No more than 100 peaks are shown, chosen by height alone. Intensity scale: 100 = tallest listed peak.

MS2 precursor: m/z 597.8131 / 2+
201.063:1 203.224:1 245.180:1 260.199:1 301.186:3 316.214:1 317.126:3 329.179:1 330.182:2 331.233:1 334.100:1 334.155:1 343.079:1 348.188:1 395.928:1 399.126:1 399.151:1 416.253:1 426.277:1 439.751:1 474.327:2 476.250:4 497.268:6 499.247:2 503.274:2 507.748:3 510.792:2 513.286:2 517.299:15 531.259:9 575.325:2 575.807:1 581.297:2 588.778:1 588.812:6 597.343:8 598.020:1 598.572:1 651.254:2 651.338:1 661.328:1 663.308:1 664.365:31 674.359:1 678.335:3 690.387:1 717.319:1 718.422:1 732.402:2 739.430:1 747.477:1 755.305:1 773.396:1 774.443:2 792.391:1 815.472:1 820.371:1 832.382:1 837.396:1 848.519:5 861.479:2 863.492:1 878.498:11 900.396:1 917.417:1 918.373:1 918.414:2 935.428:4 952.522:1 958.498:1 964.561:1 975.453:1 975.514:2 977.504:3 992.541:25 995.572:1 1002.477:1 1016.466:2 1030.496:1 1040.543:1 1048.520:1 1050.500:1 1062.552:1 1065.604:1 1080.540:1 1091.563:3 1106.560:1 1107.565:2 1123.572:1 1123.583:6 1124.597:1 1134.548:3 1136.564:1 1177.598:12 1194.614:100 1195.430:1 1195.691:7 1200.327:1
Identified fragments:
260.199	y(2)
331.233	y(3)
517.299	y(5)
664.365	y(6)
878.498	y(7)
439.751	y(7)++
992.541	y(8)
1123.583	y(9)
317.126	b(3)
531.259	b(4)
678.335	b(5)
935.428	b(8)
1048.520	b(9)
861.479	y(7)-NH3
975.514	y(8)-NH3
1106.560	y(9)-NH3
917.417	b(8)-H2O
918.414	b(8)-NH3
1030.496	b(9)-H2O
588.812	prec-H2O++
1194.614	prec
476.250	NK[+86.0368]F internal
Peptide call: AMNK[+86.0368]FGEALK 0.90
Modifications: hydroxyisobutyrylation on K4
Monoisotopic mass: 1193.6114 Da
Bond coverage: 8 of 9
Protein's organism: Mus musculus
Precursor neutral mass: 1193.612 Da

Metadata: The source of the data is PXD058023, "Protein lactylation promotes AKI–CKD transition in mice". Organism(s): Mus musculus. The sample: material: kidney. The protein sample was treated with trypsin for digestion. MS instrument: timsTOF Pro. The peak lists were processed by MaxQuant, which moves fragments of known charge to their 1+ m/z.